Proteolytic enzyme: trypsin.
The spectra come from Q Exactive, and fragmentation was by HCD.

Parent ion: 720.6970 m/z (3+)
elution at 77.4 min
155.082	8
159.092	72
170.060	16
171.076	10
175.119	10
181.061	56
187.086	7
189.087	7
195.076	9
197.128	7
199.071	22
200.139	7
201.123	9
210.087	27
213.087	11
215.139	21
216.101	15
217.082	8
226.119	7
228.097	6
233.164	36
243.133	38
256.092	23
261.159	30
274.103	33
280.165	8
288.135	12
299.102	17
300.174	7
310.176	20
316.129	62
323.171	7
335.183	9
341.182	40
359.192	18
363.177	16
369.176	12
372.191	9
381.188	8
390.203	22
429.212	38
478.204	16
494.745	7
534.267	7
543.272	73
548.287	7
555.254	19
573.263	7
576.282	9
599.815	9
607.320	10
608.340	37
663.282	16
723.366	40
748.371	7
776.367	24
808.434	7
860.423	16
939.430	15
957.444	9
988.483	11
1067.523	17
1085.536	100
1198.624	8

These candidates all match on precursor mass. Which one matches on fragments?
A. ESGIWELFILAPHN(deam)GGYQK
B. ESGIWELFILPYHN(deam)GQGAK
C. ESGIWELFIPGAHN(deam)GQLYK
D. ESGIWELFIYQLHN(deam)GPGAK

Option C, ESGIWELFIPGAHN(deam)GQLYK. Matches among the b and y ions: 7 for A, 7 for B, 13 for C and 7 for D.

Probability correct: 0.99
Explained peaks: 310.18 [y2], 608.34 [y5], 723.37 [y6], 860.42 [y7], 988.48 [y9], 494.75 [y9++], 1085.54 [y10], 543.27 [y10++], 1198.62 [y11], 599.82 [y11++], 217.08 [b2], 274.10 [b3], 573.26 [b5], 199.07 [b2-H2O], 256.09 [b3-H2O], 369.18 [b4-H2O], 555.25 [b5-H2O], 189.09 [a2], 155.08 [int(PG)], 215.14 [int(EL-CO)], 226.12 [int(PGA)], 233.16 [int(LF-CO)], 243.13 [int(EL)], 261.16 [int(LF)], 288.14 [int(WE-CO)], 316.13 [int(WE)], 363.18 [int(PGAH)], 372.19 [int(ELF-H2O)], 390.20 [int(ELF)], 429.21 [int(IWE)], 478.20 [int(PGAHN(deam))], 576.28 [int(WELF)], 159.09 [Imm-W]